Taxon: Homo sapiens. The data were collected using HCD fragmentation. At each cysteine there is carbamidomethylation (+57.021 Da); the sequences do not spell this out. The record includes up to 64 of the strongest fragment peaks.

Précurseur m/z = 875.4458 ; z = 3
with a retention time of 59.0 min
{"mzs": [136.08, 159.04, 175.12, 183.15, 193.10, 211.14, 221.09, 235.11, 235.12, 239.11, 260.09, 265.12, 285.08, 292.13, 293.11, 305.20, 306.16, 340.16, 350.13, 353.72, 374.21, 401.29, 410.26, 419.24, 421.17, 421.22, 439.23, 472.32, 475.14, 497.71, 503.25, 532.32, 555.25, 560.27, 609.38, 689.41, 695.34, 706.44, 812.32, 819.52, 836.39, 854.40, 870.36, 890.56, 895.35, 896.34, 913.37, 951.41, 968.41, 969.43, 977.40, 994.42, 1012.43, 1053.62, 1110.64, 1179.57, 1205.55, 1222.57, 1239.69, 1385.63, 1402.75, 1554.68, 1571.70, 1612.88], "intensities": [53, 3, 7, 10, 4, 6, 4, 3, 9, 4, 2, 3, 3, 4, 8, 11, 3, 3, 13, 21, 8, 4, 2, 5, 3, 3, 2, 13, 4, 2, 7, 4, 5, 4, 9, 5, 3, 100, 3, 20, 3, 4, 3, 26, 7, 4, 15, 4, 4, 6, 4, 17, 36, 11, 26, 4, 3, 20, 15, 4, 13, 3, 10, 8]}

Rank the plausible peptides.
[Carbamyl]-DSGDGVTHTVPIYEGYALPHAILR
Probability: 0.99

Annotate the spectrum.
175.12 (y1), 401.29 (y3), 472.32 (y4), 609.38 (y5), 305.20 (y5^2), 706.44 (y6), 353.72 (y6^2), 819.52 (y7), 410.26 (y7^2), 890.56 (y8), 1053.62 (y9), 1110.64 (y10), 1239.69 (y11), 1402.75 (y12), 1612.88 (y14), 159.04 (b1), 475.14 (b5), 812.32 (b8), 913.37 (b9), 1012.43 (b10), 555.25 (b11^2), 1222.57 (b12), 1385.63 (b13), 1571.70 (b15), 689.41 (y6-17), 285.08 (b3-18), 895.35 (b9-18), 994.42 (b10-18), 497.71 (b10-18^2), 183.15 (internal PI-28), 193.10 (internal GY-28), 211.14 (internal PI), 221.09 (internal GY), 235.11 (internal YA), 235.12 (internal PH), 239.11 (internal TH), 260.09 (internal SGD), 265.12 (internal YE-28), 292.13 (internal GYA), 293.11 (internal YE), 306.16 (internal PHA), 340.16 (internal THT), 350.13 (internal YEG), 374.21 (internal PIY), 419.24 (internal ALPH), 421.17 (internal EGYA), 439.23 (internal VTHT), 503.25 (internal PIYE), 532.32 (internal PHAIL), 560.27 (internal PIYEG), 136.08 (imm Y)